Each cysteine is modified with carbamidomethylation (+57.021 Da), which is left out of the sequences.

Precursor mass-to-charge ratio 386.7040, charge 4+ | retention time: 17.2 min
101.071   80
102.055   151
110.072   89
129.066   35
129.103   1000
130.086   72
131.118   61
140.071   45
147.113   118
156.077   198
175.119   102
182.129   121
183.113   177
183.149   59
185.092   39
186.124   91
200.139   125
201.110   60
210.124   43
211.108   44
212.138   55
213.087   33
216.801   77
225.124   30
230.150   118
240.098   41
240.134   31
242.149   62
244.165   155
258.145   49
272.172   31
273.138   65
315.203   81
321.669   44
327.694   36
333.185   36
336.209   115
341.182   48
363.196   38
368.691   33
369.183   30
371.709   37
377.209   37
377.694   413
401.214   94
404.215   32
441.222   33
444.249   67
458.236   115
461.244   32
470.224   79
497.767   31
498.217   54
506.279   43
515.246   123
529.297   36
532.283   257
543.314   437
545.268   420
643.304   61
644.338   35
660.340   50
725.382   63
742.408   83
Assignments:
  147.11 y1 +K
  404.22 y3 +QE
  742.41 y6 +PLQ
  371.71 y6++
  129.10 y1-H2O
  130.09 y1-NH3
  258.15 y2-H2O
  515.25 y4-NH3
  725.38 y6-NH3
  363.20 y6-NH3++
  213.09 b2-H2O
  341.18 b3-H2O
  470.22 b4-H2O
  441.22 b8-H2O++
  497.77 b9-H2O++
  102.06 a1
  101.07 imm Q
Potential peptides: {"ETKEEGKPLQQEK": "probable, 90%"}
Modified residues: none
Precursor mass error: -1.3 ppm
Intensity explained: 32%
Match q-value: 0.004
Protein: Neurofilament medium polypeptide (NEFM, P07197)
Location: 760-772
Taxon: Homo sapiens
Residues the ladder does not order: E1-K7, P8-Q10, Q11-E12

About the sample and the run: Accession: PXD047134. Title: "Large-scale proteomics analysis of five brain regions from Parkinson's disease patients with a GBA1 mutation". Sampled organism(s): Homo sapiens. Non-targeted proteomics of post-mortem brain tissue from Parkinson's disease patients with a GBA1 mutation, idiopathic Parkinson's disease patients and matched controls. The study asks how protein levels and pathways differ between these groups across five brain regions. Experimental condition: material: brain tissue; clinical group: idiopathic Parkinson's disease. Digestion: trypsin. The fragmentation method was HCD, and the measurements were made on Q Exactive HF.